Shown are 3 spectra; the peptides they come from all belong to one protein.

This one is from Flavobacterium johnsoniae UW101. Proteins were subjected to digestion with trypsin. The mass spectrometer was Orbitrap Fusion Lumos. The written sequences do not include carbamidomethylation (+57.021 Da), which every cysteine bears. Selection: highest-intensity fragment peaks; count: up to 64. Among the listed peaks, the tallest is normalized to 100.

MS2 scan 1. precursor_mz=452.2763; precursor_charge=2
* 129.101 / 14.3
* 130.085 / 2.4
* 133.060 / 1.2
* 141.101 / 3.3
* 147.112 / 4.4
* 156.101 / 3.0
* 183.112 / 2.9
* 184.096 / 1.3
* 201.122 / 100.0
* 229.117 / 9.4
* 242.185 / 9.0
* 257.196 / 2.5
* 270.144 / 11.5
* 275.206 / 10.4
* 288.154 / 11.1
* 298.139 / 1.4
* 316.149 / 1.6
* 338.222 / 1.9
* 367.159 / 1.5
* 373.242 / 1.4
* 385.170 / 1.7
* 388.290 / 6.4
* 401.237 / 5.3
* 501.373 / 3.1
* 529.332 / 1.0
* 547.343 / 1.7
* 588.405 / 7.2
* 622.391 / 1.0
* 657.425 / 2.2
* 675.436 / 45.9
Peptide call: DISSILKK
Confidence: near certain, 99%
Peak identities:
147.112: y1
275.206: y2
388.290: y3
501.373: y4
588.405: y5
675.436: y6
338.222: y6^2
229.117: b2
316.149: b3
129.101: y1-H2O
130.085: y1-NH3
257.196: y2-H2O
657.425: y6-H2O
298.139: b3-H2O
385.170: b4-H2O
201.122: a2
288.154: a3
242.185: internal LK
401.237: internal ISSI

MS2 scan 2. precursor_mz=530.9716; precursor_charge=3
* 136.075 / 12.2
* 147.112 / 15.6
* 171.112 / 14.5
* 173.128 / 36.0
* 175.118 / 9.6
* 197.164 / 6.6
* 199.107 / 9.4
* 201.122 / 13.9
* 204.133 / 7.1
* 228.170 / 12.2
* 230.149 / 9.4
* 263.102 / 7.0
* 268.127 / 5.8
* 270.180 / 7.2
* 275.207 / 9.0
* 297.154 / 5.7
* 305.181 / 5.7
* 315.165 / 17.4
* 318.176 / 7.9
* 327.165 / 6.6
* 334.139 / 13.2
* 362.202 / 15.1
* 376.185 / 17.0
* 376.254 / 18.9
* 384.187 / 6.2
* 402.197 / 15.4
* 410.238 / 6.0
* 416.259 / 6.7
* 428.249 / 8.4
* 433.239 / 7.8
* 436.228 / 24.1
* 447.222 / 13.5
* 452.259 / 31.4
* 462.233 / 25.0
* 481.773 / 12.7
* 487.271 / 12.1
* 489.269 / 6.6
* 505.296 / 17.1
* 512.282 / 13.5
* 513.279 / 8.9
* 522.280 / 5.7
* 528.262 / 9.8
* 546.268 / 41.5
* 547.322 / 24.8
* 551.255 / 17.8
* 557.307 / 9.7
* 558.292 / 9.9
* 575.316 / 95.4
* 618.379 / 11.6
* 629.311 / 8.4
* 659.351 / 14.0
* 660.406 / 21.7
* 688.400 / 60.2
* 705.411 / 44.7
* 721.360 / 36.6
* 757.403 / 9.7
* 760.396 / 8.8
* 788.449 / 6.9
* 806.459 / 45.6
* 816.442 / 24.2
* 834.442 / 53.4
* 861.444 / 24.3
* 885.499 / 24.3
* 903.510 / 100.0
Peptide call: KADFLLPTSLETKK
Confidence: near certain, 99%
Peak identities:
147.112: y1
275.207: y2
376.254: y3
505.296: y4
618.379: y5
705.411: y6
806.459: y7
903.510: y8
452.259: y8^2
315.165: b3
462.233: b4
575.316: b5
688.400: b6
487.271: b9^2
788.449: y7-H2O
885.499: y8-H2O
297.154: b3-H2O
557.307: b5-H2O
558.292: b5-NH3
547.322: a5
660.406: a6
171.112: internal PT-CO
173.128: internal SL-CO
199.107: internal PT
201.122: internal SL
230.149: internal TK
263.102: internal DF
334.139: internal ADF
376.185: internal DFL
447.222: internal ADFL
489.269: internal DFLL
528.262: internal PTSLE
629.311: internal PTSLET

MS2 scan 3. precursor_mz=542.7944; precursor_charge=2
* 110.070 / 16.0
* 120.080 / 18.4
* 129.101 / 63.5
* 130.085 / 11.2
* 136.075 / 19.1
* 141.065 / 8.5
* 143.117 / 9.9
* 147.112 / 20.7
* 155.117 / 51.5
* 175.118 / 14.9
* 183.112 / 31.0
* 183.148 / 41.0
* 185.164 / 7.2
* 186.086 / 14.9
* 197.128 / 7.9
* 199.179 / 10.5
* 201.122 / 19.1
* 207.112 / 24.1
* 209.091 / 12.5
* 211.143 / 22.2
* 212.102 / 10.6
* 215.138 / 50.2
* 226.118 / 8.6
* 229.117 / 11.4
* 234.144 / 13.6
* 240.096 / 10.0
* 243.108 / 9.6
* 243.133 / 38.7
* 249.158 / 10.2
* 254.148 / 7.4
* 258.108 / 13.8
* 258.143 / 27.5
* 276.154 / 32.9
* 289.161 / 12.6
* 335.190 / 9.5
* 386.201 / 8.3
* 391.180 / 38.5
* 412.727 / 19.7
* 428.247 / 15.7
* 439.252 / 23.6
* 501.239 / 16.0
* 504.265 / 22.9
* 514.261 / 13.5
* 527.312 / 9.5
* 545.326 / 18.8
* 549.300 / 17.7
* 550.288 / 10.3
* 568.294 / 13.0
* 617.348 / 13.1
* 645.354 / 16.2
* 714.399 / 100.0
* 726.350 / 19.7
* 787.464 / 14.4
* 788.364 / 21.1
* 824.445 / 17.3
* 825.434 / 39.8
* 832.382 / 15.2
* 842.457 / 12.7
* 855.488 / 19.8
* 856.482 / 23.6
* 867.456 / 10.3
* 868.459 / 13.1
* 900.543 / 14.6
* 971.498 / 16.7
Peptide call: IEQPLLDEK
Confidence: near certain, 99%
Peak identities:
147.112: y1
276.154: y2
391.180: y3
504.265: y4
617.348: y5
714.399: y6
842.457: y7
971.498: y8
243.133: b2
129.101: y1-H2O
130.085: y1-NH3
258.143: y2-H2O
824.445: y7-H2O
825.434: y7-NH3
412.727: y7-H2O^2
215.138: a2
439.252: internal PLLD
568.294: internal PLLDE

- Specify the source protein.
  Uncharacterized protein (Fjoh_0344, A5FN39).

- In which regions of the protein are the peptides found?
  DISSILKK (69-76), KADFLLPTSLETKK (168-181), IEQPLLDEK (182-190).

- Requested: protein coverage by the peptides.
  That is 31 of 370 residues, so 8%.